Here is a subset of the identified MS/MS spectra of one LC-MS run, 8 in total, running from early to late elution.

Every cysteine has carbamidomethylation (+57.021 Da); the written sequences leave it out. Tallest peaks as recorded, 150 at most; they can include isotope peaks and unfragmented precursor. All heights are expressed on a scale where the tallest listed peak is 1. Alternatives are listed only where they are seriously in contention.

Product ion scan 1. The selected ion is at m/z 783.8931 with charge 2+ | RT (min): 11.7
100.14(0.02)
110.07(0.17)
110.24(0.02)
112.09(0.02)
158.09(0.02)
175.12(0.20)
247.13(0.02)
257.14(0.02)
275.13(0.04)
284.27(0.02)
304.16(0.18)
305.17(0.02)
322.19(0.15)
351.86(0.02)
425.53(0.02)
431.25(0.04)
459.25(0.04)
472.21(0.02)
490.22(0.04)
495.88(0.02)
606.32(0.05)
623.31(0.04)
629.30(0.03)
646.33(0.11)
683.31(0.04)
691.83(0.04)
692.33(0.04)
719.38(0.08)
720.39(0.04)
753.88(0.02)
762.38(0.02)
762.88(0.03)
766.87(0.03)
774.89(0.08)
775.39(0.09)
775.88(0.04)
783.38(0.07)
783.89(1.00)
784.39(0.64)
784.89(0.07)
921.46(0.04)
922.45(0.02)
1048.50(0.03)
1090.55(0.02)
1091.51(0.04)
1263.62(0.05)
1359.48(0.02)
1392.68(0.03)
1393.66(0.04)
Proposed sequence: AIHHFVTDRGEER - 99%
Fragment annotation: [(110.07, "immonium H"), (112.09, "immonium R-NH3"), (158.09, "y1-NH3"), (175.12, "y1"), (247.13, "internal-HH-CO"), (275.13, "internal-HH"), (304.16, "y2"), (305.17, "y2 M+1"), (322.19, "b3"), (431.25, "a4"), (459.25, "b4"), (472.21, "y4-H2O"), (490.22, "y4"), (606.32, "b5"), (623.31, "y10++"), (629.30, "y5-NH3"), (646.33, "y5"), (683.31, "y11-NH3++"), (691.83, "y11++"), (692.33, "y11++ M+1"), (774.89, "p-H2O++"), (775.39, "p-NH3++"), (783.89, "p++"), (784.39, "p++ M+1"), (784.89, "p++ M+2"), (921.46, "b8"), (1091.51, "y9-NH3"), (1263.62, "b11"), (1392.68, "b12")]

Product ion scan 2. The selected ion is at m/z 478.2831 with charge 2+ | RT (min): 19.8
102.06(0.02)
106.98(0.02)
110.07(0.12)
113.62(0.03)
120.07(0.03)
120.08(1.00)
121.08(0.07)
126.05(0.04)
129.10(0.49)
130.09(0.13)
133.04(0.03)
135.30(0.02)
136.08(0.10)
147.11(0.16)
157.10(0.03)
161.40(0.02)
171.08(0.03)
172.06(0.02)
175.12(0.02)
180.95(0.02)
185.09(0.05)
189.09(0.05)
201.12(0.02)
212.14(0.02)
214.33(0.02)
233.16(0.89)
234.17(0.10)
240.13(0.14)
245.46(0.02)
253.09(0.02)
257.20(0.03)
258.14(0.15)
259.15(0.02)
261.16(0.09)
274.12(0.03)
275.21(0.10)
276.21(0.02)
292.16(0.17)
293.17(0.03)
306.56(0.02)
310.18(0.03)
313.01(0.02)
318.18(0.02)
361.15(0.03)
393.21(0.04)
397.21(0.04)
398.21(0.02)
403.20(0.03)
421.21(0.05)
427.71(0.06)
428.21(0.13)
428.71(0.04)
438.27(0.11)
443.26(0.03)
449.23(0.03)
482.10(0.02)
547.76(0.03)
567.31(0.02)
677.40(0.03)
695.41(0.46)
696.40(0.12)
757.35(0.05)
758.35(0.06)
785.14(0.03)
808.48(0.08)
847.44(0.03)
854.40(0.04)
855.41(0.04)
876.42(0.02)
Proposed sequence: FIGSIYKK - 99%
Fragment annotation: [(120.08, "immonium F"), (121.08, "immonium F M+1"), (129.10, "y1-H2O"), (130.09, "y1-NH3"), (136.08, "immonium Y"), (147.11, "y1"), (201.12, "internal-SI"), (233.16, "a2"), (234.17, "a2 M+1"), (240.13, "internal-IGS-H2O"), (257.20, "y2-H2O"), (258.14, "internal-IGS"), (259.15, "internal-IGS M+1"), (261.16, "b2"), (275.21, "y2"), (292.16, "internal-YK"), (293.17, "internal-YK M+1"), (318.18, "b3"), (421.21, "internal-GSIY"), (438.27, "y3"), (677.40, "y6-H2O"), (695.41, "y6"), (696.40, "y6 M+1"), (808.48, "y7")]

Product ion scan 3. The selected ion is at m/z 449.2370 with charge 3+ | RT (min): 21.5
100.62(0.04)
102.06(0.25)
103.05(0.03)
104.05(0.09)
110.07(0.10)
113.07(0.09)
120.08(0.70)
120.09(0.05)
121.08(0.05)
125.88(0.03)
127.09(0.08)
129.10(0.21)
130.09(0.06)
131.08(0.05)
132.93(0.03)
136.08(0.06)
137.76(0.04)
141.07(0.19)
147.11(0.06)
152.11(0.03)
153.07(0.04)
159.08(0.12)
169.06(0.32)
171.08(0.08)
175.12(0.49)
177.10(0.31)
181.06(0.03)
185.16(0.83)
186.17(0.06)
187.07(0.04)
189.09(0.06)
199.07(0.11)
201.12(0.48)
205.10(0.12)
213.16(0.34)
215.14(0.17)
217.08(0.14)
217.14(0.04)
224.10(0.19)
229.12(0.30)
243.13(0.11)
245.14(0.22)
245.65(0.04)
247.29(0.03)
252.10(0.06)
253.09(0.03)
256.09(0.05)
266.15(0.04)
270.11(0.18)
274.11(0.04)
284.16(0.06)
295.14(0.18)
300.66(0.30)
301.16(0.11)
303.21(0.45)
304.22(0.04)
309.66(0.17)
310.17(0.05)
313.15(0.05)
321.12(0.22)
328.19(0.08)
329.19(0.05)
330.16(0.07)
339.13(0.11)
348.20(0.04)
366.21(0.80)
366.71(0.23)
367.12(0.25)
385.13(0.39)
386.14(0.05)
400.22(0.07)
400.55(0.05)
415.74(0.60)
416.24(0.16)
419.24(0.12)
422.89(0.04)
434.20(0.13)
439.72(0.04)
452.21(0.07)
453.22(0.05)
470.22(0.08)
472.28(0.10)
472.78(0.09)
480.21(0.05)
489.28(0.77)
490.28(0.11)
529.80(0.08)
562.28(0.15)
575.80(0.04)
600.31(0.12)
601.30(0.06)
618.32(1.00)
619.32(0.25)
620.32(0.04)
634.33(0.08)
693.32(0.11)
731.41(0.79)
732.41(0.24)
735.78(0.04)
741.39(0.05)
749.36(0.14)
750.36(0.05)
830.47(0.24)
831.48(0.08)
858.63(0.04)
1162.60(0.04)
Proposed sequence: EGTDIVLEGEKR - 99%
Fragment annotation: [(102.06, "a1"), (152.11, "y2++"), (159.08, "a2"), (169.06, "b2-H2O"), (175.12, "y1"), (185.16, "internal-IV-CO"), (186.17, "internal-IV-CO M+1"), (187.07, "b2"), (189.09, "internal-TD-CO"), (199.07, "internal-TD-H2O"), (201.12, "internal-DI-CO"), (213.16, "internal-IV"), (215.14, "internal-LE-CO"), (217.08, "internal-TD"), (229.12, "internal-DI"), (243.13, "internal-LE"), (245.14, "y4++"), (245.65, "y4++ M+1"), (256.09, "internal-GTD-H2O"), (270.11, "b3-H2O"), (274.11, "internal-GTD"), (300.66, "y5-H2O++"), (301.16, "y5-H2O++ M+1"), (303.21, "y2"), (304.22, "y2 M+1"), (309.66, "y5++"), (310.17, "y5++ M+1"), (328.19, "internal-DIV"), (330.16, "internal-TDI"), (366.21, "y6++"), (366.71, "y6++ M+1"), (385.13, "b4-H2O"), (386.14, "b4-H2O M+1"), (415.74, "y7++"), (416.24, "y7++ M+1"), (472.28, "y8++"), (472.78, "y8++ M+1"), (489.28, "y4"), (490.28, "y4 M+1"), (529.80, "y9++"), (600.31, "y5-H2O"), (618.32, "y5"), (619.32, "y5 M+1"), (731.41, "y6"), (732.41, "y6 M+1"), (830.47, "y7"), (831.48, "y7 M+1")]

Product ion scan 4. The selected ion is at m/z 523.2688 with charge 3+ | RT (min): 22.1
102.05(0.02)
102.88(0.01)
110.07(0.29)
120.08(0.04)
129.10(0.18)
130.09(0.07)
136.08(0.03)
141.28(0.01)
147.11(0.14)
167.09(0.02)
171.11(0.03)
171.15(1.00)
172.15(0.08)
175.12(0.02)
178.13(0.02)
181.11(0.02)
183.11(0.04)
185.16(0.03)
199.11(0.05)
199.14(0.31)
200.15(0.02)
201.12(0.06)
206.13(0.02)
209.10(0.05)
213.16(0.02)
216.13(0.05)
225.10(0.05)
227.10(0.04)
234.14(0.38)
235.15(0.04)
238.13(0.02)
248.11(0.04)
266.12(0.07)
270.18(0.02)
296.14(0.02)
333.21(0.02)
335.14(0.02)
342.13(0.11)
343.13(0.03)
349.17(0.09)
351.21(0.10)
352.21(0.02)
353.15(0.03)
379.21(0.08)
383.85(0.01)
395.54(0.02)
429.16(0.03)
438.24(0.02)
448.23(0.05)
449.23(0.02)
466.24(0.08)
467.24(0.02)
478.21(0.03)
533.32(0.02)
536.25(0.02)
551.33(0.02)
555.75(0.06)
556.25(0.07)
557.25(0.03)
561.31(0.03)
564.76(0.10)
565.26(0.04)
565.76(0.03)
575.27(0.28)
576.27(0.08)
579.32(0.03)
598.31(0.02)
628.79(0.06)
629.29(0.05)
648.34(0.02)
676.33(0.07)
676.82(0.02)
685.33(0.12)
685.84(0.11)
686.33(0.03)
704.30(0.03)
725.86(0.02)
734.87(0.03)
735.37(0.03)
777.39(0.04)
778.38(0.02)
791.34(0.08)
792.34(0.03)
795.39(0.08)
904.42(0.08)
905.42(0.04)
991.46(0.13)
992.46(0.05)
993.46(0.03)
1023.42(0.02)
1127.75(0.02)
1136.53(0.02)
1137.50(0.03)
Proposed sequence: VVLGAHSLSEPEDSK - 99%
Fragment annotation: [(102.05, "immonium E"), (110.07, "immonium H"), (129.10, "y1-H2O"), (130.09, "y1-NH3"), (147.11, "y1"), (171.11, "internal-LG"), (171.15, "a2"), (172.15, "a2 M+1"), (181.11, "internal-AH-CO"), (183.11, "internal-SL-H2O"), (185.16, "internal-VL-CO"), (199.11, "internal-EP-CO"), (199.14, "b2"), (200.15, "b2 M+1"), (201.12, "internal-SL"), (209.10, "internal-AH"), (213.16, "internal-VL"), (216.13, "y2-H2O"), (225.10, "internal-HS"), (227.10, "internal-EP"), (234.14, "y2"), (235.15, "y2 M+1"), (266.12, "internal-GAH"), (270.18, "internal-VLG"), (296.14, "internal-AHS"), (342.13, "internal-PED"), (343.13, "internal-PED M+1"), (349.17, "y3"), (353.15, "internal-GAHS"), (379.21, "internal-LGAH"), (429.16, "internal-PEDS"), (478.21, "y4"), (555.75, "y10-H2O++"), (556.25, "y10-NH3++"), (564.76, "y10++"), (575.27, "y5"), (576.27, "y5 M+1"), (628.79, "y12++"), (629.29, "y12++ M+1"), (676.33, "y13-H2O++"), (685.33, "y13++"), (685.84, "y13++ M+1"), (704.30, "y6"), (725.86, "y14-H2O++"), (734.87, "y14++"), (735.37, "y14++ M+1"), (791.34, "y7"), (792.34, "y7 M+1"), (904.42, "y8"), (905.42, "y8 M+1"), (991.46, "y9"), (992.46, "y9 M+1"), (993.46, "y9 M+2")]

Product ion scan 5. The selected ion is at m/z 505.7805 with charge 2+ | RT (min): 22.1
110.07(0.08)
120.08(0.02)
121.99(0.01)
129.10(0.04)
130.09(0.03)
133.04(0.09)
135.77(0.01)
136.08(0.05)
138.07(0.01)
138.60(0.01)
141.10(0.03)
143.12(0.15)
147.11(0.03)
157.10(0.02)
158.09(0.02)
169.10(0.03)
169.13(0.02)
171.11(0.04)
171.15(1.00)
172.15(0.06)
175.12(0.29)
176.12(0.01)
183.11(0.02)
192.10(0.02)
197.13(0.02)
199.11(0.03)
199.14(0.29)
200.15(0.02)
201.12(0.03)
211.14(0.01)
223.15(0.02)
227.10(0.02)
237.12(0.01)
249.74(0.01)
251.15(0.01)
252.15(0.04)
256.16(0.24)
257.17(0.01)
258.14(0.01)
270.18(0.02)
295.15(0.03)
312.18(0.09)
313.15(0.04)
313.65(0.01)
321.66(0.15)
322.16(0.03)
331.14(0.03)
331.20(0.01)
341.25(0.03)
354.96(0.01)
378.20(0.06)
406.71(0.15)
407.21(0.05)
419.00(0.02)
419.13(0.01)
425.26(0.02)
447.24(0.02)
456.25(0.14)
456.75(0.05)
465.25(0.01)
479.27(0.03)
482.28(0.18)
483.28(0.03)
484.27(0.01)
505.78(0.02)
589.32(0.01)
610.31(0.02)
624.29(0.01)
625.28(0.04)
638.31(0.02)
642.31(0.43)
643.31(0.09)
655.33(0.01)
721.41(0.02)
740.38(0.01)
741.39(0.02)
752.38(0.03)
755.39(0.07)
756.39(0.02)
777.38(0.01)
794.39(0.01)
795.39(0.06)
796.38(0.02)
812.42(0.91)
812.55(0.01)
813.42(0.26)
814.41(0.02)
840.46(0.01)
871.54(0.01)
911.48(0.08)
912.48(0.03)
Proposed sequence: VVGLCGLHR - 99%
Fragment annotation: [(110.07, "immonium H"), (129.10, "internal-VG-CO"), (133.04, "immonium C(cam)"), (143.12, "internal-GL-CO"), (157.10, "internal-VG"), (158.09, "y1-NH3"), (171.11, "internal-GL"), (171.15, "a2"), (172.15, "a2 M+1"), (175.12, "y1"), (176.12, "y1 M+1"), (199.14, "b2"), (200.15, "b2 M+1"), (223.15, "internal-LH-CO"), (251.15, "internal-LH"), (256.16, "b3"), (257.17, "b3 M+1"), (270.18, "internal-VGL"), (295.15, "y2-NH3"), (312.18, "y2"), (313.15, "y5-NH3++"), (313.65, "y5-NH3++ M+1"), (321.66, "y5++"), (322.16, "y5++ M+1"), (331.14, "internal-GLC"), (378.20, "y6++"), (406.71, "y7++"), (407.21, "y7++ M+1"), (425.26, "y3"), (456.25, "y8++"), (456.75, "y8++ M+1"), (465.25, "y4-NH3"), (482.28, "y4"), (483.28, "y4 M+1"), (505.78, "p++"), (625.28, "y5-NH3"), (642.31, "y5"), (643.31, "y5 M+1"), (755.39, "y6"), (756.39, "y6 M+1"), (795.39, "y7-NH3"), (812.42, "y7"), (813.42, "y7 M+1"), (911.48, "y8"), (912.48, "y8 M+1")]

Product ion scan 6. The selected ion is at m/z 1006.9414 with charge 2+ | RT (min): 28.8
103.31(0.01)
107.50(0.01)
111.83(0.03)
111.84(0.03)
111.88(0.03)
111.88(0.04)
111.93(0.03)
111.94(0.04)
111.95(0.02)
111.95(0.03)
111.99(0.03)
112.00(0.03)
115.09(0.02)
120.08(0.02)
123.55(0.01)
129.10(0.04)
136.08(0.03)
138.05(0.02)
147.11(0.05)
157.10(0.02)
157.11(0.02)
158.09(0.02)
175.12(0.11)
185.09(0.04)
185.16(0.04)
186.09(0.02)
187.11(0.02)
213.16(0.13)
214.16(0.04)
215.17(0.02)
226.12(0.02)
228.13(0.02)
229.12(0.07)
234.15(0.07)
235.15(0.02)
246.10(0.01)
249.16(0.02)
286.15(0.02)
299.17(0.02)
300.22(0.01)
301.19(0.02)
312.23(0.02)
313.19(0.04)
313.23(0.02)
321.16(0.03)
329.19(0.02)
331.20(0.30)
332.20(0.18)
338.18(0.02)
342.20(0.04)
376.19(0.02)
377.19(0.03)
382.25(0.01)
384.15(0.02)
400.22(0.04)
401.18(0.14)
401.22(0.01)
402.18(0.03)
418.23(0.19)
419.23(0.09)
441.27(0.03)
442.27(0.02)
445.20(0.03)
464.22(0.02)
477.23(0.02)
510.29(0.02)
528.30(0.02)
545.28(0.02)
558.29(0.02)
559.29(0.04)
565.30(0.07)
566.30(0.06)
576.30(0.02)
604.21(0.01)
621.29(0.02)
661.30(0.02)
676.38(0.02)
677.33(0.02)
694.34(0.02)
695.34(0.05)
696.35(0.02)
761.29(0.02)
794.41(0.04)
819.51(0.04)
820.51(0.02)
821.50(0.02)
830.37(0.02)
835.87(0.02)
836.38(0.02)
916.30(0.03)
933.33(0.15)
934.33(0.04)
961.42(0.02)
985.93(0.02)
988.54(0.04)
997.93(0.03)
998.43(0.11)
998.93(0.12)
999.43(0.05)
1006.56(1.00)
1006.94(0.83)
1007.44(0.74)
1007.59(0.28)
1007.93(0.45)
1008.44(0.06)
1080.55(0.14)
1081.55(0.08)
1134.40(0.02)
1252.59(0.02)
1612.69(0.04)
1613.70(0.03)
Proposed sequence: REDACEGDSGGPMVTLYR - 90%
Fragment annotation: [(136.08, "immonium Y"), (157.11, "y1-H2O"), (158.09, "y1-NH3"), (175.12, "y1"), (286.15, "b2"), (321.16, "y2-NH3"), (338.18, "y2"), (384.15, "b3-NH3"), (401.18, "b3"), (402.18, "b3 M+1"), (761.29, "b6"), (916.30, "b8-NH3"), (933.33, "b8"), (934.33, "b8 M+1"), (997.93, "p-H2O++"), (998.43, "p-NH3++"), (998.93, "p-NH3++ M+1"), (999.43, "p-NH3++ M+2"), (1006.94, "p++"), (1007.44, "p++ M+1"), (1007.93, "p++ M+2"), (1008.44, "p++ M+3"), (1080.55, "y10"), (1081.55, "y10 M+1"), (1134.40, "b11"), (1252.59, "y12"), (1612.69, "y15"), (1613.70, "y15 M+1")]

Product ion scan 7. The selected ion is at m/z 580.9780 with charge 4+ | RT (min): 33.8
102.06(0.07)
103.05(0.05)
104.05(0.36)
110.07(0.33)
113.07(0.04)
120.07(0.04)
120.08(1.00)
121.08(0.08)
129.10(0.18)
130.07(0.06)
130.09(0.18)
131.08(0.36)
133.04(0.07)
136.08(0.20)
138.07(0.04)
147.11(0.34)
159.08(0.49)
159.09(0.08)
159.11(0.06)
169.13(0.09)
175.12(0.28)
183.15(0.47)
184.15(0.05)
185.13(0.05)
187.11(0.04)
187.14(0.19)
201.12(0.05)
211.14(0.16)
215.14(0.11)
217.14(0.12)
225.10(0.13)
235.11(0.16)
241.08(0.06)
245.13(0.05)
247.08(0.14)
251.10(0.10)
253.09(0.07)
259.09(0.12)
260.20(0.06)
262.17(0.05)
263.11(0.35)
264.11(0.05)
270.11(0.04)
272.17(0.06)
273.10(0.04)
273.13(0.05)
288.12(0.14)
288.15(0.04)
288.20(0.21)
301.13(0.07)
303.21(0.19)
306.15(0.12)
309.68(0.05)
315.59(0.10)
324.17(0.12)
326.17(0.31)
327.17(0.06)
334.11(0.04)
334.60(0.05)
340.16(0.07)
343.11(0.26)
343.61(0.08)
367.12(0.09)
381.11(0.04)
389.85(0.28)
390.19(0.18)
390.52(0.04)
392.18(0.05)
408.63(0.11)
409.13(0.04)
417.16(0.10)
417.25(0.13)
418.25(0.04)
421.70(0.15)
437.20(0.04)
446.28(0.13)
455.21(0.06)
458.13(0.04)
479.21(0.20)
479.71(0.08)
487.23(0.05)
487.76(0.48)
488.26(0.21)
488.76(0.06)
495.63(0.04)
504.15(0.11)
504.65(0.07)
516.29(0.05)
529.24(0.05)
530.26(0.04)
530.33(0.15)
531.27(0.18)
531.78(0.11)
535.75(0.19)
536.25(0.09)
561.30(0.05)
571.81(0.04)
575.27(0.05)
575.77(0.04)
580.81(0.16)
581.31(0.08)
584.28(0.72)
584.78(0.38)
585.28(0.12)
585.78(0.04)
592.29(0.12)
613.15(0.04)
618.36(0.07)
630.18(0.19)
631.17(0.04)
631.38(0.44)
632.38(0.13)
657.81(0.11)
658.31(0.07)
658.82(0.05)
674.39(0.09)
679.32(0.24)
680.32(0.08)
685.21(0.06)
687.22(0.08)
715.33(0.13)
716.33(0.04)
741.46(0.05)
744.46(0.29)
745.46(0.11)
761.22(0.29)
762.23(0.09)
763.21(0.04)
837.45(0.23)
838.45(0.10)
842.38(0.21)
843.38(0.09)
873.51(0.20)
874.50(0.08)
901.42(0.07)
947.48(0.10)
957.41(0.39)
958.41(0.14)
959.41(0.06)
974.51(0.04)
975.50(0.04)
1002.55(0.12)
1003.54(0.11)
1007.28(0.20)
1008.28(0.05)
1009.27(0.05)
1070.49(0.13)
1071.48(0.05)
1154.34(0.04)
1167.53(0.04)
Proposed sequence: CCHDGMMDFPLDYSCEKR - 99%
Fragment annotation: [(102.06, "immonium E"), (104.05, "immonium M"), (110.07, "immonium H"), (120.08, "immonium F"), (121.08, "immonium F M+1"), (133.04, "a1"), (136.08, "immonium Y"), (175.12, "y1"), (303.21, "y2"), (315.59, "b5++"), (326.17, "internal-PLD"), (327.17, "internal-PLD M+1"), (340.16, "y5++"), (381.11, "b6++"), (389.85, "y9+++"), (390.19, "y9+++ M+1"), (390.52, "y9+++ M+2"), (392.18, "internal-LDY"), (421.70, "y6++"), (458.13, "b3"), (479.21, "y7++"), (479.71, "y7++ M+1"), (504.15, "b8++"), (504.65, "b8++ M+1"), (535.75, "y8++"), (536.25, "y8++ M+1"), (584.28, "y9++"), (584.78, "y9++ M+1"), (585.28, "y9++ M+2"), (585.78, "y9++ M+3"), (592.29, "y4"), (630.18, "b5"), (657.81, "y10++"), (658.31, "y10++ M+1"), (658.82, "y10++ M+2"), (679.32, "y5"), (715.33, "y11++"), (761.22, "b6"), (762.23, "b6 M+1"), (842.38, "y6"), (843.38, "y6 M+1"), (957.41, "y7"), (958.41, "y7 M+1"), (959.41, "y7 M+2"), (1007.28, "b8"), (1070.49, "y8"), (1154.34, "b9")]

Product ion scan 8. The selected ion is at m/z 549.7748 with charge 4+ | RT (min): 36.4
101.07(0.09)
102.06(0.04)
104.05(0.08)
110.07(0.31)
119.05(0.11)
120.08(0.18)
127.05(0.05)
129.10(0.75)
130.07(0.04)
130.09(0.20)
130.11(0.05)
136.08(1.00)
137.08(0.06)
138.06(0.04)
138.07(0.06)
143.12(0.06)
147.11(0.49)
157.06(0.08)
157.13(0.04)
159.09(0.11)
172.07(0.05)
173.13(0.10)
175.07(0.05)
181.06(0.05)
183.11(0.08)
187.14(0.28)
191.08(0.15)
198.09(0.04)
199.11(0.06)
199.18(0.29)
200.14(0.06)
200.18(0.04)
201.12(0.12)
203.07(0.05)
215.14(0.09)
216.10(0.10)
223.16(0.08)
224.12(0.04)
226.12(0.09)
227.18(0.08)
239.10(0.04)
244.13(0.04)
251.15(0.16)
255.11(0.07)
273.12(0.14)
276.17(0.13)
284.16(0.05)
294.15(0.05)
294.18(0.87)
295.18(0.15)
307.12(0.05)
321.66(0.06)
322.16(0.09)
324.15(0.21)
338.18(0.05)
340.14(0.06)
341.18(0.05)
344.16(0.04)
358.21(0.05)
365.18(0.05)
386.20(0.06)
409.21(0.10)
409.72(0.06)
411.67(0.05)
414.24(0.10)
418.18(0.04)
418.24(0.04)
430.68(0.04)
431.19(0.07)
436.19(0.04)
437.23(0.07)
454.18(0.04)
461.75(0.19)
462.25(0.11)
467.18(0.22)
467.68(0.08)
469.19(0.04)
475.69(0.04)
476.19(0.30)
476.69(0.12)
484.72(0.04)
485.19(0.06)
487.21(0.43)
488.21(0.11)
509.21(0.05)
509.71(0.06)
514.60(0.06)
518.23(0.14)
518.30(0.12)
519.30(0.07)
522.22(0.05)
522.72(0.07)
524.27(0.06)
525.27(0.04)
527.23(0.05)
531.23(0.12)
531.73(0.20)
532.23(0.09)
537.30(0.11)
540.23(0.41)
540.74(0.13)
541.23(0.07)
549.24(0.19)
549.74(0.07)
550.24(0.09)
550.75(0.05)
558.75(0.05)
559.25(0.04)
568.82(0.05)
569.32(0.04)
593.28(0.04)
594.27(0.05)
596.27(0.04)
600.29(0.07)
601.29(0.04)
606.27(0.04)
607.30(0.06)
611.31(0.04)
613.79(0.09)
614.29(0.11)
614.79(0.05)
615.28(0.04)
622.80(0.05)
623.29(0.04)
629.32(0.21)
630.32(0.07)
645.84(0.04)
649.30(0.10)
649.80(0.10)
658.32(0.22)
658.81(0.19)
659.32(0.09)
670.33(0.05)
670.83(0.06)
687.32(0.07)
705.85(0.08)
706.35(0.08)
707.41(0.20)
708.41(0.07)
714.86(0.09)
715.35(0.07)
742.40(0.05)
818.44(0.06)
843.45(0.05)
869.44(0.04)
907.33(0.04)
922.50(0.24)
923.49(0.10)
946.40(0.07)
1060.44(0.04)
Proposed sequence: YWHLSSDGNTLSQGIKDFK - 99%
Fragment annotation: [(101.07, "immonium Q"), (110.07, "immonium H"), (120.08, "immonium F"), (129.10, "y1-H2O"), (130.09, "y1-NH3"), (130.11, "y1-H2O M+1"), (136.08, "immonium Y"), (137.08, "immonium Y M+1"), (147.11, "y1"), (159.09, "immonium W"), (255.11, "internal-GNT-H2O"), (273.12, "internal-GNT"), (276.17, "y2-H2O"), (294.18, "y2"), (295.18, "y2 M+1"), (322.16, "a2"), (338.18, "internal-HLS"), (344.16, "b5++"), (386.20, "internal-GNTL"), (409.21, "y3"), (409.72, "y7-NH3++"), (414.24, "internal-GIKD"), (418.24, "y7++"), (436.19, "b7-H2O++"), (437.23, "internal-WHL"), (461.75, "y8++"), (462.25, "y8++ M+1"), (469.19, "b3-H2O"), (487.21, "b3"), (488.21, "b3 M+1"), (518.30, "y9++"), (519.30, "y4-H2O"), (522.22, "b9-NH3++"), (537.30, "y4"), (568.82, "y10++"), (569.32, "y10++ M+1"), (600.29, "b4"), (601.29, "b4 M+1"), (645.84, "y12-NH3++"), (687.32, "b5"), (707.41, "y6"), (818.44, "y7-NH3"), (922.50, "y8"), (923.49, "y8 M+1"), (946.40, "b8"), (1060.44, "b9")]

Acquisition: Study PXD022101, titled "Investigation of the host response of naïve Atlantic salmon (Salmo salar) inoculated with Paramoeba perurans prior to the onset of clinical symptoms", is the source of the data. Sample species: Salmo salar. Recorded for this sample: material: blood serum. Protease used: trypsin. Instrument: Q Exactive, HCD.